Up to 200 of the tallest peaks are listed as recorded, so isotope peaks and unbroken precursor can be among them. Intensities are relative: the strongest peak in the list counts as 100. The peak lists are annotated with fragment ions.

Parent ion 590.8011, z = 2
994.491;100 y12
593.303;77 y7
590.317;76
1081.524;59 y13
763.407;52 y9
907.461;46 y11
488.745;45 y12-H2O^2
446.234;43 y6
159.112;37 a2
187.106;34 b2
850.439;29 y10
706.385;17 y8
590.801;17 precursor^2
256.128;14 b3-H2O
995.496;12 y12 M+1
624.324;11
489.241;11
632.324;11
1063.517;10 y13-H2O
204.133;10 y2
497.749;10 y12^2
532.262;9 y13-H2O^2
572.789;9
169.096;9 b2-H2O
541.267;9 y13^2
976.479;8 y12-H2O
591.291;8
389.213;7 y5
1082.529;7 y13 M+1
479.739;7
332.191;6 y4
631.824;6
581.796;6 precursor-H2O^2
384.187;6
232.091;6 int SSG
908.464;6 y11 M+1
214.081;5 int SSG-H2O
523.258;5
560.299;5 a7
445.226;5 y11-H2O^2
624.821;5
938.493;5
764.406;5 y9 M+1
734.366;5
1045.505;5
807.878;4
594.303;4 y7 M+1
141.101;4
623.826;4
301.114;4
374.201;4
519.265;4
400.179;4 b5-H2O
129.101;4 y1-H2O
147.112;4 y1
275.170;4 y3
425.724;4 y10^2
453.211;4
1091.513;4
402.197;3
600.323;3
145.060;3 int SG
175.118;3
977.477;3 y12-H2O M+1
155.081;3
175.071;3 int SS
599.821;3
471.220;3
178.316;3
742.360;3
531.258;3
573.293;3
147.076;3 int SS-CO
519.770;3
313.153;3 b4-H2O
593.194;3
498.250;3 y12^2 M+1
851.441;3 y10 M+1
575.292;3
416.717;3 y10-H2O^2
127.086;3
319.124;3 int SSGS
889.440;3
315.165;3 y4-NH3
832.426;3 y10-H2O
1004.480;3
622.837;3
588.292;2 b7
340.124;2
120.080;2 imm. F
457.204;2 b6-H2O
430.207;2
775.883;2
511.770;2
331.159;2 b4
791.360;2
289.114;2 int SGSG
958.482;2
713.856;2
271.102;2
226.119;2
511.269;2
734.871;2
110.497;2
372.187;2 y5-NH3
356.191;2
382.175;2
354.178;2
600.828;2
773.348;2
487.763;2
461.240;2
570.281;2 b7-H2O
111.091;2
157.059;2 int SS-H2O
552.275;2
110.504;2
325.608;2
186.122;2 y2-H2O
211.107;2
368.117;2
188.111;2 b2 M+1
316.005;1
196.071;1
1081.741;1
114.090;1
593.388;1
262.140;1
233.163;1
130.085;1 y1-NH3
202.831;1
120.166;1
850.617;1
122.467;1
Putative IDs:
1. VSSGSGLFGGGAGK 99%
Modifications: none | Formula: C50H81N15O18 | Backbone bonds with an ion: 13 of 13 | Residues the ladder does not order: none

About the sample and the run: Species in the dataset: Yarrowia lipolytica and Rhodotorula toruloides. Sample conditions: strain: IFO0880; material: cells; method: label-free data-dependent acquisition, Orbitrap Fusion Lumos. The proteins were cleaved with trypsin. Peptides were fragmented with HCD.